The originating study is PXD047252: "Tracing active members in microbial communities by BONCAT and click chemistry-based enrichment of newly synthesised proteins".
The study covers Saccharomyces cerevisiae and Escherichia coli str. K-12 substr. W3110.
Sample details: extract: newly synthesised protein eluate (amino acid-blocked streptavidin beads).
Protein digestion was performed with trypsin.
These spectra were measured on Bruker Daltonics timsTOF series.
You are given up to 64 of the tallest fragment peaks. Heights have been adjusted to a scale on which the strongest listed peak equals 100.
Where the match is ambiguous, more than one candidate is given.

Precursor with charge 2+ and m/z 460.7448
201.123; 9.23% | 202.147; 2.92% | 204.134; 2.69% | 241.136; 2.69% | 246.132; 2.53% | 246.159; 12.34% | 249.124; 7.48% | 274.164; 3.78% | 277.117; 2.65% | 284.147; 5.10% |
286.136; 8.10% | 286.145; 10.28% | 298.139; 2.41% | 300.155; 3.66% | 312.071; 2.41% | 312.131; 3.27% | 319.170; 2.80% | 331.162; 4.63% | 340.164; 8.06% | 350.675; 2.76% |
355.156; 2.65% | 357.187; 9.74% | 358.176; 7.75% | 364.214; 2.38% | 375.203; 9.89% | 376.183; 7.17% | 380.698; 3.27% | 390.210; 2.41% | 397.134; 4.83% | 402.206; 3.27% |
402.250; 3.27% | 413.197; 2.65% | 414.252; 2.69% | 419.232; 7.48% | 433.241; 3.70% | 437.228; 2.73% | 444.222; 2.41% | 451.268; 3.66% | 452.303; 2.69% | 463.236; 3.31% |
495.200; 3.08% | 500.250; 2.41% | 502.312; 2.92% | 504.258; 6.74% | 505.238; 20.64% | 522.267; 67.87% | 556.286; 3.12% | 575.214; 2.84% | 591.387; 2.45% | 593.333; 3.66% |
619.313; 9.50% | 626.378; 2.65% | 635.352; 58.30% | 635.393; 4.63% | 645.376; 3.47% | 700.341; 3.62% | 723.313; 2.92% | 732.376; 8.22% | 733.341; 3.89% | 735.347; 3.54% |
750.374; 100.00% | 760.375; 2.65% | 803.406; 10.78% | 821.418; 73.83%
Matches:
1. VADLFEAR: confident, 99%
Modifications: none | Theoretical neutral mass: 919.4763 Da | Bonds covered: 6 of 7 | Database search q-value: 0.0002 | From protein: DNA-directed RNA polymerase subunit beta' (rpoC, P0A8T8) | Residues: 1141-1148 | Residues the ladder does not order: A7-R8
Fragment matches:
| m/z | ion |
|---|---|
| 246.16 | y2 |
| 249.12 | internal FE-CO |
| 277.12 | internal FE |
| 286.14 | b3 |
| 300.16 | internal ADL |
| 357.19 | y3-H2O |
| 358.18 | y3-NH3 |
| 375.20 | y3 |
| 402.21 | y7-H2O^2 |
| 504.26 | y4-H2O |
| 505.24 | y4-NH3 |
| 522.27 | y4 |
| 635.35 | y5 |
| 732.38 | y6-H2O |
| 733.34 | y6-NH3 |
| 750.37 | y6 |
| 803.41 | y7-H2O |
| 821.42 | y7 |